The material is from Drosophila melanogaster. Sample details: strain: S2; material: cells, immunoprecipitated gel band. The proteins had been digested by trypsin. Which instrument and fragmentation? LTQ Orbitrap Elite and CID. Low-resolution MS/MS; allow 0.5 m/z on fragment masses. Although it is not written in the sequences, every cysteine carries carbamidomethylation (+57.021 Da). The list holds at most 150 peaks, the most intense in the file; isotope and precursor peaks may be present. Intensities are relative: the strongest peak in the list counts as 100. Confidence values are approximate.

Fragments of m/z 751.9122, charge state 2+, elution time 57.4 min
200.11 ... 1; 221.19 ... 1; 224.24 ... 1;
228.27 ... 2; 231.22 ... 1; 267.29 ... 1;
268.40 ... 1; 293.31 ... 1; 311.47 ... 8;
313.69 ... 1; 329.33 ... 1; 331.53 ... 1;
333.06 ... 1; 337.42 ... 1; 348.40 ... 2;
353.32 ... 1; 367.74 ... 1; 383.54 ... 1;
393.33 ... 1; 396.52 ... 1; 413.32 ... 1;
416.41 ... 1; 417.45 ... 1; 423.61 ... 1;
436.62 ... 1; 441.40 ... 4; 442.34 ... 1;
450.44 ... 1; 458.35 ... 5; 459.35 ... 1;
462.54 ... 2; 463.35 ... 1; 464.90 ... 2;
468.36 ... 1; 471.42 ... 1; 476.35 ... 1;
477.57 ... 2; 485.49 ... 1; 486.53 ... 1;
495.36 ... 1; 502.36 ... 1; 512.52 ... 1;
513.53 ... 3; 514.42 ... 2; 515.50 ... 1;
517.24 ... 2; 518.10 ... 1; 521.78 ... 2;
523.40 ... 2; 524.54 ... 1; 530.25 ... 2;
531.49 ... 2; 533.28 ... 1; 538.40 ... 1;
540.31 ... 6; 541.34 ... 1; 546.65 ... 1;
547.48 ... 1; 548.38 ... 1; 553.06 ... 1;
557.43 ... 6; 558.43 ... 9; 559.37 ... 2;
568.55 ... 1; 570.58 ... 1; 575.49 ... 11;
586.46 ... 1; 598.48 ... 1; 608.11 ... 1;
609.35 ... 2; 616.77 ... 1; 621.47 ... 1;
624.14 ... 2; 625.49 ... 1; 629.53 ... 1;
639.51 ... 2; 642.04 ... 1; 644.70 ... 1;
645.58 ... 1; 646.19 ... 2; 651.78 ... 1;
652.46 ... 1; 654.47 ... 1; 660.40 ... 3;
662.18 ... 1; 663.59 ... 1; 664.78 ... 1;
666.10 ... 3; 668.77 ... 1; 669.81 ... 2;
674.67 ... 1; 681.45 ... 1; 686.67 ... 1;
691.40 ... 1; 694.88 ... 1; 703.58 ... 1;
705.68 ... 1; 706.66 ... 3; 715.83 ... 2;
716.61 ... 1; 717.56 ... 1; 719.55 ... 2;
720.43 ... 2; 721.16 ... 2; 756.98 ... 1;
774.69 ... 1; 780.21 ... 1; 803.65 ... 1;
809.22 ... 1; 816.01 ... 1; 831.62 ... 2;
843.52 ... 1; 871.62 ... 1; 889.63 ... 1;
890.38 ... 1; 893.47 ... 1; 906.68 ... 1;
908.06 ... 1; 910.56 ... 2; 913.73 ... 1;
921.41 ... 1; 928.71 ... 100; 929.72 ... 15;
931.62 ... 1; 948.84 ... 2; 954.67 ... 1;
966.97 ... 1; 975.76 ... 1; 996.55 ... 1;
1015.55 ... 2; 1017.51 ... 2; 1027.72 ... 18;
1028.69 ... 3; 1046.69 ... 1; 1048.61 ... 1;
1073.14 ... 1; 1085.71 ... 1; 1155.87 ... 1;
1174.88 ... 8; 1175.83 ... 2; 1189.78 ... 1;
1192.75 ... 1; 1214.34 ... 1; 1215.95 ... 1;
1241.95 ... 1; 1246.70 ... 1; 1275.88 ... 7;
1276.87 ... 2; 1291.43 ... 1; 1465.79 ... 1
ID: NLTFVPGNETVLAK
Match confidence: confident, 99%
Lower-ranked matches: none
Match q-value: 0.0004 | Neutral mass: 1501.810 Da | Order not shown by the fragments: N1-L2, P6-N8, E9-K14
Annotated peaks: 311.47 [b3-18], 458.35 [b4-18], 513.53 [y5-18], 557.43 [b5-18], 558.43 [b5-17], 559.37 [b5-17+i], 575.49 [b5], 660.40 [y6], 928.71 [y9], 929.72 [y9+i], 1027.72 [y10], 1028.69 [y10+i], 1174.88 [y11], 1175.83 [y11+i], 1275.88 [y12], 1276.87 [y12+i]